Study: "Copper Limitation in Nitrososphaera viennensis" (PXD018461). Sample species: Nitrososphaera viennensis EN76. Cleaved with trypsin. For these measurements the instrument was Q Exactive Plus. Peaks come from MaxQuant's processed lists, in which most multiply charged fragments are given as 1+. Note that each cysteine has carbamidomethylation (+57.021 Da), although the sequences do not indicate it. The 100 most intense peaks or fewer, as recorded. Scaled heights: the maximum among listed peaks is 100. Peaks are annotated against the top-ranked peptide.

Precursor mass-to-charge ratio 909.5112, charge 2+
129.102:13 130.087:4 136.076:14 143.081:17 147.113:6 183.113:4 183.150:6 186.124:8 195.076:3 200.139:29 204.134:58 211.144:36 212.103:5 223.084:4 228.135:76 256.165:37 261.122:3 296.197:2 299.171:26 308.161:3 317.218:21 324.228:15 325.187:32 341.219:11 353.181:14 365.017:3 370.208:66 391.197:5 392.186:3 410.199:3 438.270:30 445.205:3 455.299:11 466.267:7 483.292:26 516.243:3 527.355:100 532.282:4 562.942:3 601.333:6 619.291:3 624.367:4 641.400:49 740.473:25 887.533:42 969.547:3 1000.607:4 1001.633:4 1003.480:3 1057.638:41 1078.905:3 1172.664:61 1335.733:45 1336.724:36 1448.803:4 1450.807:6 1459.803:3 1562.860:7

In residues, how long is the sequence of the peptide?
The peptide has 17 residues.

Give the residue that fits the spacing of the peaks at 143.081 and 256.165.
It works out to 113.084, which fits leucine or isoleucine (L/I) (residue mass 113.084).

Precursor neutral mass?
It comes to 1817.008 Da, via (m/z − 1.00728) × 2.

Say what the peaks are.
y1 147.113, y2 204.134, y3 317.218, y5 527.355, y6 641.400, y7 740.473, y8 887.533, y10 1057.638, y11 1172.664, y12 1335.733, y13 1448.803, y14 1562.860, b2 143.081, b3 256.165, b4 370.208, b5 483.292, y1-H2O 129.102, y1-NH3 130.087, y2-H2O 186.124, y6-NH3 624.367, b4-NH3 353.181, b5-NH3 466.267, a5 455.299, internal-PL-CO 183.150, internal-LN-CO 200.139, internal-PL 211.144, internal-NP 212.103, internal-LN 228.135, internal-ALN 299.171, internal-PLI 324.228, internal-NPL 325.187, internal-LNL 341.219, internal-NLY 391.197, internal-NPLI 438.270, imm Y 136.076, y12+i 1336.724

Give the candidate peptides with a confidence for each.
AALNLYDGLFVNPLIGK
ID confidence: confident

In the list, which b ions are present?
b2, b3, b4 and b5.

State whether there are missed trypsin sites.
Missed cleavages: none.